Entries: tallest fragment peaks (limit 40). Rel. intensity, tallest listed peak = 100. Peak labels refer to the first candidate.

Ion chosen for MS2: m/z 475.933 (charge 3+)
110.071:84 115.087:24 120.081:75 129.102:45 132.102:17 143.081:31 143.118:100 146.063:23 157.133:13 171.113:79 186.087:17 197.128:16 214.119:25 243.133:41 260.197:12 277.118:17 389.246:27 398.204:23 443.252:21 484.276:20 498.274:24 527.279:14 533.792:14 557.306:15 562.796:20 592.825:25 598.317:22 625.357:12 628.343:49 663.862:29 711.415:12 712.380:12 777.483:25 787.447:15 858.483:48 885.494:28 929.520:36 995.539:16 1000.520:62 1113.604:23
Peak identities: y1+ (132.102), y3+ (398.204), y7+ (885.494), y7++ (443.252), y8+ (1000.520), y9+ (1113.604), y9++ (557.306), y10++ (592.825), y11++ (628.343), y12++ (663.862), b2+ (171.113), y2-H2O+ (243.133), a2+ (143.118), internal AA-CO (115.087), internal AA (143.081), internal AAA (214.119), H immonium (110.071), F immonium (120.081)
Sequence: VAAAIDARIFHEL (confidence 99%)
Matched intensity: 62% | Cleavages seen: 8 of 12 | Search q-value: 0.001 | From protein: C-1-tetrahydrofolate synthase, cytoplasmic (MTHFD1, P11586) | Species: Homo sapiens

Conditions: The study's record names Escherichia coli and Homo sapiens. Conditions of this sample: strain: A549; material: cells. No protease step here; the peptides were measured undigested. Run on Orbitrap Exploris 480, fragmented with HCD.